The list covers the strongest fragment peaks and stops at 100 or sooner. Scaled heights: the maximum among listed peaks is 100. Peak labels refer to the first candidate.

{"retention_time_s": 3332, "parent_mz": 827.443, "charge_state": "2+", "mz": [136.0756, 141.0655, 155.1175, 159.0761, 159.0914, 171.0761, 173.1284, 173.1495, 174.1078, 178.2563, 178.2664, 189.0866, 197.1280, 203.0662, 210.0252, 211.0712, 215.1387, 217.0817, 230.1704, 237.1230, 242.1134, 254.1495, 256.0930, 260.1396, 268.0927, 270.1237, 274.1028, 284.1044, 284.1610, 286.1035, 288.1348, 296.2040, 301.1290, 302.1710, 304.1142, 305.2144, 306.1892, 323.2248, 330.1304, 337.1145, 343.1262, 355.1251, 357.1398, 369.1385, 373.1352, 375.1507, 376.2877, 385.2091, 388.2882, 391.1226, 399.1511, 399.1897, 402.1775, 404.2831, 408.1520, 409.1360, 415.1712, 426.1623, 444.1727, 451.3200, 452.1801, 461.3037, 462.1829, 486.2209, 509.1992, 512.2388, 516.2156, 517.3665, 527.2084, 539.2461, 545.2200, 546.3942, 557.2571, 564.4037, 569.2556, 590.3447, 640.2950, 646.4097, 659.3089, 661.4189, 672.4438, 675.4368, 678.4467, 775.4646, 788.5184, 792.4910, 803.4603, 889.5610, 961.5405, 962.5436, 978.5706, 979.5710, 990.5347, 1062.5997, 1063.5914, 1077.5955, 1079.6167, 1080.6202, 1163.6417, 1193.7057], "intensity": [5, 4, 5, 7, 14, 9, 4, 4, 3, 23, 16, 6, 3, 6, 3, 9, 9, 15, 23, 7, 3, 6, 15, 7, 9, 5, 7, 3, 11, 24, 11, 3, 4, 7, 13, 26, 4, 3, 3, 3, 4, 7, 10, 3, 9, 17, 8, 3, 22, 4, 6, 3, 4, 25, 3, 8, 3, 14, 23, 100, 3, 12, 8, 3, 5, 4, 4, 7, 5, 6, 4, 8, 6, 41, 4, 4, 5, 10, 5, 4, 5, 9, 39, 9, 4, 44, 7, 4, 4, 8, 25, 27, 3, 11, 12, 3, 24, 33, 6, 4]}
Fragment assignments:
* 451.32 = y1
* 564.40 = y2
* 678.45 = y3
* 792.49 = y4
* 978.57 = y5
* 1079.62 = y6
* 159.08 = b2
* 274.10 = b3
* 375.15 = b4
* 462.18 = b5
* 546.39 = y2-H2O
* 661.42 = y3-NH3
* 775.46 = y4-NH3
* 961.54 = y5-NH3
* 1062.60 = y6-NH3
* 141.07 = b2-H2O
* 256.09 = b3-H2O
* 357.14 = b4-H2O
* 444.17 = b5-H2O
* 557.26 = b6-H2O
* 284.16 = internal-TSI-H2O
* 286.10 = internal-SDT-H2O
* 302.17 = internal-TSI
* 304.11 = internal-SDT
* 402.18 = internal-TWN
* 415.17 = internal-WNN
* 159.09 = imm W
* 305.21 = intact tag
* 979.57 = y5 13C
Proposed sequence: ASDTSITWNNLK[TMTpro], probability 99%
Chemical formula: C66[13C]7H117N17[15N]2O24; Explained intensity: 51%; Bonds covered: 10 of 11; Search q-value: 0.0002; Order not shown by the fragments: A1-S2

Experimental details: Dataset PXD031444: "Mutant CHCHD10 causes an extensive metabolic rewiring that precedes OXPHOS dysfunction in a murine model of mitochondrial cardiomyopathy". In terms of species, the sample is from Mus musculus. Sample conditions: material: heart. Protease for the digest: trypsin. The fragmentation method was HCD, and the measurements were made on Orbitrap Fusion Lumos.